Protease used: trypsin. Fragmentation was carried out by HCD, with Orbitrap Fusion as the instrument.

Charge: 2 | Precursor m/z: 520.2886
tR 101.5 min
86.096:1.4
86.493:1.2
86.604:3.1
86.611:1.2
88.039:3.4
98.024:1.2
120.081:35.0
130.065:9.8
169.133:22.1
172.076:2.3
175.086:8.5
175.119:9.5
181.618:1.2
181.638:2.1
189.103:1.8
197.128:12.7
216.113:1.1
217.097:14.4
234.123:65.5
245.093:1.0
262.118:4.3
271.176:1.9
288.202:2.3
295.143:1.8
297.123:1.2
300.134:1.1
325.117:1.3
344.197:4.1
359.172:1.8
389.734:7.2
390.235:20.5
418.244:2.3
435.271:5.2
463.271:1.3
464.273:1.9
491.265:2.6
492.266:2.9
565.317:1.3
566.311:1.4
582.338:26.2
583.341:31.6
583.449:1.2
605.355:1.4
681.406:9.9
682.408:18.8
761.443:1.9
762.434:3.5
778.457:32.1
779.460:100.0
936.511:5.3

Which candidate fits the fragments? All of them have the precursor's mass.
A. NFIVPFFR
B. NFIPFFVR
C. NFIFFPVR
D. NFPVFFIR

It's D: NFPVFFIR.

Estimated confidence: confident
Fragment matches: 234.12 a2; 120.08 Imm-F; 778.46 y6; 582.34 y4; 169.13 internal PV-CO; 197.13 internal PV; 681.41 y5; 175.12 y1; 389.73 y6^2+; 435.27 y3; 262.12 b2; 344.20 internal FPV; 491.27 internal FPVF; 418.24 y3-NH3; 288.20 y2; 271.18 y2-NH3; 295.14 internal FF; 359.17 b3; 86.10 Imm-L/I; 565.32 y4-NH3; 463.27 y7^2+; 245.09 b2-NH3